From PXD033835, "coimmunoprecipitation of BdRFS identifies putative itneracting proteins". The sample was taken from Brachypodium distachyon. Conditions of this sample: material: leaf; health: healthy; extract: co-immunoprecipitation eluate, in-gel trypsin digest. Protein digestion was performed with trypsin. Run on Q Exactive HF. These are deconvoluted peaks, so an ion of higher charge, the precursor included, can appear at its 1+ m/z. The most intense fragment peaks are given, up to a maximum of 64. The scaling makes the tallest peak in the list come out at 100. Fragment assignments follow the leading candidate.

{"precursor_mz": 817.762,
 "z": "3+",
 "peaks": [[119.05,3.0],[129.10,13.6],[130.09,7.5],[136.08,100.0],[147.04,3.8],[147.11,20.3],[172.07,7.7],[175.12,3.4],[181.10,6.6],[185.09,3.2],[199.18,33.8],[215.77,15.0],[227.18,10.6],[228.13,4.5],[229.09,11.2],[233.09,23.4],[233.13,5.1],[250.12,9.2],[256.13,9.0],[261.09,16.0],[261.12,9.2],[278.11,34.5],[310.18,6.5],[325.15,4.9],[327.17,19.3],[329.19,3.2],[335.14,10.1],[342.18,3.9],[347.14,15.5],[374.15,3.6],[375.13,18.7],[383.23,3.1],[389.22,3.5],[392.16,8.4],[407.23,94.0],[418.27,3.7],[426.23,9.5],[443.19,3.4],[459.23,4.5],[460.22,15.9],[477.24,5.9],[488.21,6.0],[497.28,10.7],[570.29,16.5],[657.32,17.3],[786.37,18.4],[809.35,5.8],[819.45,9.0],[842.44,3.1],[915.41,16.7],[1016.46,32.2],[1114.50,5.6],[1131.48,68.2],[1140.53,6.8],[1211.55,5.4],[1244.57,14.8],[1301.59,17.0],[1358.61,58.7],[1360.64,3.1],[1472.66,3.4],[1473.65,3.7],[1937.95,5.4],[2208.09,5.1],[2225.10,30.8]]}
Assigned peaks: 147.11 is y_1 +K, 418.27 is y_4 +ASI, 1937.95 is y_17, 2225.10 is y_20 +SSI, 227.18 is b_2 +II, 129.10 is y_1-H2O, 130.09 is y_1-NH3, 2208.09 is y_20-NH3, 383.23 is b_4-H2O, 199.18 is a_2, 136.08 is immonium Y
Interpretation: IISSIEQKEESRGNEAYVASIK, probability 0.60